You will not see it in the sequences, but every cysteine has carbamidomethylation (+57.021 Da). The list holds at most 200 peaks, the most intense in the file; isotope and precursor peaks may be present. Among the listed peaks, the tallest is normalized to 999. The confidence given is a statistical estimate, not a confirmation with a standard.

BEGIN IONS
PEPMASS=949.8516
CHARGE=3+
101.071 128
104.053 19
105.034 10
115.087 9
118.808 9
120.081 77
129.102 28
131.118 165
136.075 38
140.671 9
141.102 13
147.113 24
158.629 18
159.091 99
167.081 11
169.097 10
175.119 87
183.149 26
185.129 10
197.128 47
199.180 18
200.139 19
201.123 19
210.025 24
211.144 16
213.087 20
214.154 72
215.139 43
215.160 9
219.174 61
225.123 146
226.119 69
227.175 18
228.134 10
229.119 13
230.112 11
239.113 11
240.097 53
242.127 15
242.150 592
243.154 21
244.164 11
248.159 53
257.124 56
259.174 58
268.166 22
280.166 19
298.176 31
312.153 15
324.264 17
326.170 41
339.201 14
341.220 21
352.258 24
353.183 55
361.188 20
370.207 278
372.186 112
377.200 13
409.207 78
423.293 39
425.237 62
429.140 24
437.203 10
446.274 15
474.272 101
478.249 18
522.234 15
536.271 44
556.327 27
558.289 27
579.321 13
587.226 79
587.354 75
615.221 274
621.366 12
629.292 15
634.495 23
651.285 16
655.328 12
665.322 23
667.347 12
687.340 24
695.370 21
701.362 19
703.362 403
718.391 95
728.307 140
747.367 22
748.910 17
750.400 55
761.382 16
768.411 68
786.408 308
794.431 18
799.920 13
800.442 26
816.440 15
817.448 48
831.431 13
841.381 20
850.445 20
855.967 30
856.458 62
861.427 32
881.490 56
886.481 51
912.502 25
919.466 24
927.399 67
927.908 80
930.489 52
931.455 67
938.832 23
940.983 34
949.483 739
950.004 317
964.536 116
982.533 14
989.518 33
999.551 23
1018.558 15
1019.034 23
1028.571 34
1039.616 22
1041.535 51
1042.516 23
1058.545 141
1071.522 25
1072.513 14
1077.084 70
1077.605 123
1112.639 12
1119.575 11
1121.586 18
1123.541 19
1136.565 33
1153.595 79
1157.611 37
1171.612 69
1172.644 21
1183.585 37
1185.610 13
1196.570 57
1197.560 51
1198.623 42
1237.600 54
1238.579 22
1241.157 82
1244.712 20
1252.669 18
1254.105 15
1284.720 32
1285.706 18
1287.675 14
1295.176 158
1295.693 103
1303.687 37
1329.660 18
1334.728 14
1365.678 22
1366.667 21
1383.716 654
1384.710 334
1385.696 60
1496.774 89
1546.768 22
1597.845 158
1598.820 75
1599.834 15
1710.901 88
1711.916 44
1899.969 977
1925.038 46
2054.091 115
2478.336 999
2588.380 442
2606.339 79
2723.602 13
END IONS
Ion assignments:
  147.113 y1 +K
  248.159 y2 +T
  558.289 y4 +YF
  687.340 y5 +E
  1157.611 y9
  579.321 y9^2
  1383.716 y11 +PE
  1496.774 y12 +L
  748.910 y12^2
  1597.845 y13 +T
  1710.901 y14 +I
  855.967 y14^2
  912.502 y15^2 +L
  1925.038 y16 +T
  2054.091 y17 +E
  1077.084 y18^2 +V
  2478.336 y21 +PDI
  2606.339 y22 +Q
  1303.687 y22^2
  242.150 b2 +LQ
  370.207 b3 +Q
  695.370 b6 +PDI
  794.431 b7 +V
  129.102 y1-H2O
  1365.678 y11-H2O
  1018.558 y17-H2O^2
  1019.034 y17-NH3^2
  2588.380 y22-H2O
  1295.176 y22-NH3^2
  225.123 b2-NH3
  353.183 b3-NH3
  1334.728 b12-NH3
  214.154 a2
  183.149 internal-LP-CO
  197.128 internal-TL-H2O
  199.180 internal-LI-CO
  201.123 internal-DI-CO
  211.144 internal-LP
  213.087 internal-PD
  215.139 internal-TL
  226.119 internal-QP
  227.175 internal-LI
  229.119 internal-DI
  230.112 internal-TQ
  257.124 internal-QQ
  326.170 internal-PDI
  425.237 internal-PDIV
  655.328 internal-PDIVET
  101.071 Imm-Q
  120.081 Imm-F
  136.075 Imm-Y
  215.160 a2 isotope
  243.154 b2 isotope
  1384.710 y11 isotope
  1711.916 y14 isotope
Candidate: LQQPDIVETLITLPETQLKEYFTK
Confidence in the match: confident
Also possible: none found
Modified residues: none | Formula: C131H211N29O41 | Monoisotopic mass: 2846.5317 Da | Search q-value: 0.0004 | Source protein: PTS system galactitol-specific EIIA component (gatA, P69814) | Observed mass: 2846.533 Da | Order not shown by the fragments: L1-Q2, P4-I6, P14-E15, T16-K19, Y21-F22

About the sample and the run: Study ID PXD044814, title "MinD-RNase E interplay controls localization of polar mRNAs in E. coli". Source organism: Escherichia coli. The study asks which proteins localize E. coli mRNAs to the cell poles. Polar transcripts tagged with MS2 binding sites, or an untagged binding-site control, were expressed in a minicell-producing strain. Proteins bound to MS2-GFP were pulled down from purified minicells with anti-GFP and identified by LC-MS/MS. Recorded for this sample: strain: chi1488 (minicell-producing); material: minicells (cell poles); extract: anti-GFP pull-down of MS2-GFP-bound RNA, on-bead tryptic digest. Proteolytic enzyme: trypsin. Note that the instrument was Q Exactive Plus. These are deconvoluted peaks, so an ion of higher charge, the precursor included, can appear at its 1+ m/z.